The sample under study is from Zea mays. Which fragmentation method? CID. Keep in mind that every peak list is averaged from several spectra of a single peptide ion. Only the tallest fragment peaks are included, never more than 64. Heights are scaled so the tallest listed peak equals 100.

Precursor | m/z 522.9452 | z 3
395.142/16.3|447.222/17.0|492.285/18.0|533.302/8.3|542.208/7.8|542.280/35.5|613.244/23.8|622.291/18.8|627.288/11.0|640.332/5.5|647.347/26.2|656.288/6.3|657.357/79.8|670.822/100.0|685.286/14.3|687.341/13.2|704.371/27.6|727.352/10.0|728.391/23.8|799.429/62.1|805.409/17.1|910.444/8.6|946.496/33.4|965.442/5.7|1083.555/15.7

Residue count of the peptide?
Its length is 14 residues.

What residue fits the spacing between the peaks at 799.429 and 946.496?
A difference of 147.067 is observed; it matches phenylalanine (F), residue mass 147.068.

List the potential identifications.
IIPC(cam)HFAAPINASR [very high]

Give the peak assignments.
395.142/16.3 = int(PC(cam)H)|447.222/17.0 = y4|492.285/18.0 = ?|533.302/8.3 = ?|542.208/7.8 = int(PC(cam)HF)|542.280/35.5 = y10²⁺|613.244/23.8 = int(PC(cam)HFA)|622.291/18.8 = y11²⁺|627.288/11.0 = ?|640.332/5.5 = y6-NH3|647.347/26.2 = ?|656.288/6.3 = ?|657.357/79.8 = y6|670.822/100.0 = y12²⁺|685.286/14.3 = ?|687.341/13.2 = ?|704.371/27.6 = ?|727.352/10.0 = y13²⁺|728.391/23.8 = y7|799.429/62.1 = y8|805.409/17.1 = ?|910.444/8.6 = b8|946.496/33.4 = y9|965.442/5.7 = ?|1083.555/15.7 = y10

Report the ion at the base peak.
The ion y12²⁺ gives the peak at m/z 670.822; it corresponds to the last 12 residues (PCHFAAPINASR), charge 2+.

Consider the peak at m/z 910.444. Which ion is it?
You are looking at b8 at m/z 910.444, which corresponds to the first 8 residues (IIPCHFAA), charge 1+.